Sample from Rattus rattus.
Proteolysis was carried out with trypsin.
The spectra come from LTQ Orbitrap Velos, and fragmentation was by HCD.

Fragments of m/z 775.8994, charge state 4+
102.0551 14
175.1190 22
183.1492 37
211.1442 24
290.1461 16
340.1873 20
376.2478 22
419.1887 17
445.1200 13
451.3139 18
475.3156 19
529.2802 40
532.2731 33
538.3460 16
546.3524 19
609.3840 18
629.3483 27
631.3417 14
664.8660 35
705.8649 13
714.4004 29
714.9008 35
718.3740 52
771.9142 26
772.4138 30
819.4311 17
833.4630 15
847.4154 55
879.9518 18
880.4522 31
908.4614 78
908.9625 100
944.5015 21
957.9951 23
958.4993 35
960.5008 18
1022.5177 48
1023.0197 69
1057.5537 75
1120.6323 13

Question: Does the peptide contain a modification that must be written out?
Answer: Yes, the peptide is modified: an iTRAQ 8-plex tag on the N-terminus.

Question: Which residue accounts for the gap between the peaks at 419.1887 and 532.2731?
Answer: Observed difference: 113.0844. Matching residue: leucine or isoleucine (L/I). Residue mass: 113.0841.

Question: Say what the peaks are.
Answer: 175.12 (y1), 290.15 (y2), 419.19 (y3), 532.27 (y4), 631.34 (y5), 718.37 (y6), 847.42 (y7), 960.50 (y8), 1057.55 (y9), 529.28 (y9++), 376.25 (b1), 475.32 (b2), 546.35 (b3), 1120.63 (b8), 629.35 (b9++), 664.87 (b10++), 714.40 (b11++), 771.91 (b12++), 879.95 (b14++), 908.46 (b15++), 958.00 (b16++), 1022.52 (b17++), 183.15 (int PL-CO), 211.14 (int PL), 340.19 (int EPL), 102.06 (immonium E), 714.90 (b11++ 13C), 772.41 (b12++ 13C), 880.45 (b14++ 13C), 908.96 (b15++ 13C), 958.50 (b16++ 13C), 1023.02 (b17++ 13C)

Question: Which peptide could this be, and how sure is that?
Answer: [+304.2054]-AVAFADQLHAVDTDGVEPLESVLEDR
How sure: very high

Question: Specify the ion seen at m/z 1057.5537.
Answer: Ion y9 is the peak at m/z 1057.5537: the last 9 residues (PLESVLEDR), charge 1+.

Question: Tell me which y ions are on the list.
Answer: y1, y2, y3, y4, y5, y6, y7, y8 and y9.